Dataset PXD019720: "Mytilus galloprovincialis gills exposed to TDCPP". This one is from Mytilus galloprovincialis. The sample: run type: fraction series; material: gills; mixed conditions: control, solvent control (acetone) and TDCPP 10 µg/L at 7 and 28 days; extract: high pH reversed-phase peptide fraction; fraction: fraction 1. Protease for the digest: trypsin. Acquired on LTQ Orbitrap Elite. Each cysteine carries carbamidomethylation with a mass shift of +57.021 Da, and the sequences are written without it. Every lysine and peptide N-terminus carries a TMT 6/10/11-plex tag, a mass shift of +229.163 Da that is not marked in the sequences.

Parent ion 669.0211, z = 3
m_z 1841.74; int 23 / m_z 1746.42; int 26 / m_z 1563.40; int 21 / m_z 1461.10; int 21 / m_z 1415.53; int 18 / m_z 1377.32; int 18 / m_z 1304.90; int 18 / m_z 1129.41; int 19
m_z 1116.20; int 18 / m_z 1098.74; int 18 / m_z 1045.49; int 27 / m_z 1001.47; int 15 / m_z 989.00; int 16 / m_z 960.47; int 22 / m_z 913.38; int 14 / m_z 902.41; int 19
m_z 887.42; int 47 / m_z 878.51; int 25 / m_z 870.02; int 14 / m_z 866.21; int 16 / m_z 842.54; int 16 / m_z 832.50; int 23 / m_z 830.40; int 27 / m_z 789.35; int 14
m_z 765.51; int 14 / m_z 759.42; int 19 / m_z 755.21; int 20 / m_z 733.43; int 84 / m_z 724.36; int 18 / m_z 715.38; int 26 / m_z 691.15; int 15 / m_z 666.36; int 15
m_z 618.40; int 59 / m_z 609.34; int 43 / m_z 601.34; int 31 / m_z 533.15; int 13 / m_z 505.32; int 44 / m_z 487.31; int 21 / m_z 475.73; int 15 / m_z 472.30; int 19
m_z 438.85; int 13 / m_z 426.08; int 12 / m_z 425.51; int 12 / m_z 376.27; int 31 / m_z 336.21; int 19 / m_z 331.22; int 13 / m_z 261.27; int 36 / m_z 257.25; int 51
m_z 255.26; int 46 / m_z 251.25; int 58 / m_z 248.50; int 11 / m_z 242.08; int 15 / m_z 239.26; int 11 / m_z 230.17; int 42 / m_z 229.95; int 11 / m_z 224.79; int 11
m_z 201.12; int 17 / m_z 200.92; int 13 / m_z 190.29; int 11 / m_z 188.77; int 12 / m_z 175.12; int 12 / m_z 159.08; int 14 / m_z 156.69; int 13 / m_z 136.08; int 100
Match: EIENDGTGQVDIEK
Confidence: 99%
Elemental formula: C79[13C]8H143N19[15N]2O32
Theoretical neutral mass: 2004.0417 Da
Error: -0.1 ppm
Explained intensity: 32%
Source protein: EF-hand domain-containing protein (MGAL_10B006061, A0A8B6FWZ8)
Position in protein: 325-338
Taxon: Mytilus galloprovincialis
Interpreted peaks:
230.17	cleaved tag
331.22	a1
376.27	y1
472.30	b2
487.31	y2-H2O
505.32	y2
601.34	b3
618.40	y3
715.38	b4
733.43	y4
830.40	b5
832.50	y5
887.42	b6
1045.49	b8